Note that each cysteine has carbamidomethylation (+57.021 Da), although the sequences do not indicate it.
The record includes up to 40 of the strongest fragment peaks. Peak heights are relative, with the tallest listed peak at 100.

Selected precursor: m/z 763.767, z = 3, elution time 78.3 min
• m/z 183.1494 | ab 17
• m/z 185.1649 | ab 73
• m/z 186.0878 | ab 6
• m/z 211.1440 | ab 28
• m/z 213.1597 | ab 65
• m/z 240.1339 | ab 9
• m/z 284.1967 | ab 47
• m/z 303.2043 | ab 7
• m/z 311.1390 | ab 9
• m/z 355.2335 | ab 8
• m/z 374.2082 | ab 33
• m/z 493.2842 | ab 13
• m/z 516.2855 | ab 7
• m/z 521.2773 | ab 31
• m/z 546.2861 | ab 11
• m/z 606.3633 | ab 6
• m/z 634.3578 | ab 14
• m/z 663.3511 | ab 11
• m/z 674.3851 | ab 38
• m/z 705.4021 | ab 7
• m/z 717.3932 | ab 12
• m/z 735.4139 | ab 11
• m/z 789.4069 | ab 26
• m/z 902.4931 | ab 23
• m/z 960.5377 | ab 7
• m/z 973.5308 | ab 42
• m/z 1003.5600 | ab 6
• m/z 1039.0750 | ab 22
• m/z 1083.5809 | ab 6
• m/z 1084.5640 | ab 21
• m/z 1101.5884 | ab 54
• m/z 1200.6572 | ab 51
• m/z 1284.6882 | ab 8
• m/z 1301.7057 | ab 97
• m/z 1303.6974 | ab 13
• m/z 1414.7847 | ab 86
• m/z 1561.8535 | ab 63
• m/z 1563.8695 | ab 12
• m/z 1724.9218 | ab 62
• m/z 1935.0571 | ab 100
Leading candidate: LVAAPLYFITVQALDKNEGVK (secure, 99%)
PTMs: none | Calculated mass: 2288.2780 Da | Share of listed intensity explained: 91% | Cleavages seen: 15 of 20 | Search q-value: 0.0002 | From protein: Eukaryotic translation initiation factor 2 subunit alpha (SUI2, Q5AAU7) | Residues: 222-242 | Observed mass: 2288.279 Da | Order taken from the database: L1-V2, P5-L6, N17-E18, G19-K21
Annotated peaks: y17 = 1935.0571; y12 = 1301.7057; y13 = 1414.7847; a2 = 185.1649; b2 = 213.1597; y14 = 1561.8535; y15 = 1724.9218; y10 = 1101.5884; y11 = 1200.6572; b3 = 284.1967; y9 = 973.5308; y6 = 674.3851; internal PLY = 374.2082; internal PLYF = 521.2773; internal PL = 211.1440; y7 = 789.4069; y8 = 902.4931; y19++ = 1039.0750; y10-NH3 = 1084.5640; internal PL-CO = 183.1494; internal PLYFI = 634.3578; y5 = 546.2861; internal AAP = 240.1339; internal YF = 311.1390; y12-NH3 = 1284.6882; b4 = 355.2335; y3 = 303.2043; y18++ = 1003.5600; y10-H2O = 1083.5809

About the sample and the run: Taxonomy: Candida albicans. Sample conditions: strain: T0; genotype: wild type; material: cells; medium: YPD; time: exponential phase (OD 1.0-1.5). Peptides were generated by digestion with trypsin. MS/MS acquired on Q Exactive.